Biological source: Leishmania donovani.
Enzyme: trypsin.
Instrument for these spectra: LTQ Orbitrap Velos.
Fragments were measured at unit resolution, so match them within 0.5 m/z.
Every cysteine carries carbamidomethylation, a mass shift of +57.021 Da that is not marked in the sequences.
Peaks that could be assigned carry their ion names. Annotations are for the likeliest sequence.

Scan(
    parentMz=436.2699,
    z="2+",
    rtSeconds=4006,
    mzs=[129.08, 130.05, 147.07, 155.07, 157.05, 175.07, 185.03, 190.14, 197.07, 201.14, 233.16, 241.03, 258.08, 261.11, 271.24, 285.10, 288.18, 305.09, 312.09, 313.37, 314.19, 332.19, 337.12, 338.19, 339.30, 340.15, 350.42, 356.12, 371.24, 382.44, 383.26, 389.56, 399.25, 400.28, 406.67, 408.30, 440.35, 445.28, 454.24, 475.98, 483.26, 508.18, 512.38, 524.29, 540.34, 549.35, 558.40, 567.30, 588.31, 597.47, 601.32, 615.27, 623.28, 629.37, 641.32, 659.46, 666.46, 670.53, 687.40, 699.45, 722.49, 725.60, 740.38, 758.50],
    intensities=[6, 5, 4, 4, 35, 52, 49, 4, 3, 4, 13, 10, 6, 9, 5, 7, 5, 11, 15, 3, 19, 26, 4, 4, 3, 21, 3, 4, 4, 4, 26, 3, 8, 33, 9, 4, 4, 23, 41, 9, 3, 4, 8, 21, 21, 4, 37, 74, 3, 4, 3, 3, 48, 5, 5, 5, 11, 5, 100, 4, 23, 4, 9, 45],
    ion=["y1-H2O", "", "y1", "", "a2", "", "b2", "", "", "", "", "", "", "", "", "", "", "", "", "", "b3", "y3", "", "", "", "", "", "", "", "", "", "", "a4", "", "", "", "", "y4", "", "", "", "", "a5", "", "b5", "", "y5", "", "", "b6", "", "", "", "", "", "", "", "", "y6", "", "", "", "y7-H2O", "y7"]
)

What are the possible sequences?
IAELLGQK (confidence 99%)

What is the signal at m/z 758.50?
That's y7 at m/z 758.50, in other words the last 7 residues (AELLGQK), charge 1+.

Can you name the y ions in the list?
y1, y3, y4, y5, y6 and y7.

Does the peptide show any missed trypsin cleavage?
It has none.

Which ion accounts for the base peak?
m/z 687.40 corresponds to y6, i.e. the last 6 residues (ELLGQK), charge 1+.